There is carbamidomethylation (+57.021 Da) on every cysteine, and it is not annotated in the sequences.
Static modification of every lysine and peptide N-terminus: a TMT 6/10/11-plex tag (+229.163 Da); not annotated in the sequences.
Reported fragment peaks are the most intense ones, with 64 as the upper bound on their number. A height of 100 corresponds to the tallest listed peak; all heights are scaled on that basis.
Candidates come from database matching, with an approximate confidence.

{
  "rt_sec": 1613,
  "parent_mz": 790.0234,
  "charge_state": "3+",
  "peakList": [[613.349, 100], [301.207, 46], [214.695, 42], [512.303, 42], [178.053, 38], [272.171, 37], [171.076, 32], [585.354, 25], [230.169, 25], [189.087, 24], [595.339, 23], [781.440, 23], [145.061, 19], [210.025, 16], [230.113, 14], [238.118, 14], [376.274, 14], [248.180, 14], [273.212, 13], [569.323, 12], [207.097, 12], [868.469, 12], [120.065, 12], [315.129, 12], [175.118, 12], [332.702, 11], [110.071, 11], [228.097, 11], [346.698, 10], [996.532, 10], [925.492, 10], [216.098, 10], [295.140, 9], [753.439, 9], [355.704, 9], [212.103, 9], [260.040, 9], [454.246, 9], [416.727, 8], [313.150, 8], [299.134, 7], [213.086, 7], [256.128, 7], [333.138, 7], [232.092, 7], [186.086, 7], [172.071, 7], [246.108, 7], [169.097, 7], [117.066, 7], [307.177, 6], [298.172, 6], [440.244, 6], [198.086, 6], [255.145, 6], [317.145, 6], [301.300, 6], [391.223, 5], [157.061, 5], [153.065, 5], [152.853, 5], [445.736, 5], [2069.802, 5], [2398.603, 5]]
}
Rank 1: APNTPASGANGDGSM(ox)SQTQSGST (90%)
Modifications: oxidation on M15
Elemental formula: C89[13C]4H151N28[15N]O41S
Mass error: +1.5 ppm
Matched intensity: 51%
Backbone bonds with an ion: 9 of 22
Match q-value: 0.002
Protein's organism: Achromobacter lyticus
Measured neutral mass: 2367.048 Da
Peptide ends: one end was not made by the enzyme
Peak annotations: 120.065 is y1, 189.087 is y2-H2O, 198.086 is int(ASG-H2O), 207.097 is y2, 216.098 is int(ASG), 230.169 is intact tag, 232.092 is int(SGS), 238.118 is int(PAS-H2O), 246.108 is y3-H2O, 256.128 is int(PAS), 273.212 is a1, 295.140 is int(PNT-H2O), 299.134 is int(SQT-H2O), 301.207 is b1, 313.150 is int(PNT), 317.145 is int(SQT), 333.138 is y4-H2O, 512.303 is b3, 585.354 is a4, 595.339 is b4-H2O, 613.349 is b4, 753.439 is a6, 781.440 is b6, 868.469 is b7, 925.492 is b8, 996.532 is b9

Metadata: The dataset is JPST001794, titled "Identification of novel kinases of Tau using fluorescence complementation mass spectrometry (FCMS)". Source species: Homo sapiens. Sample details: treatment: in vitro phosphorylation by ZAP70. The sample was digested using trypsin.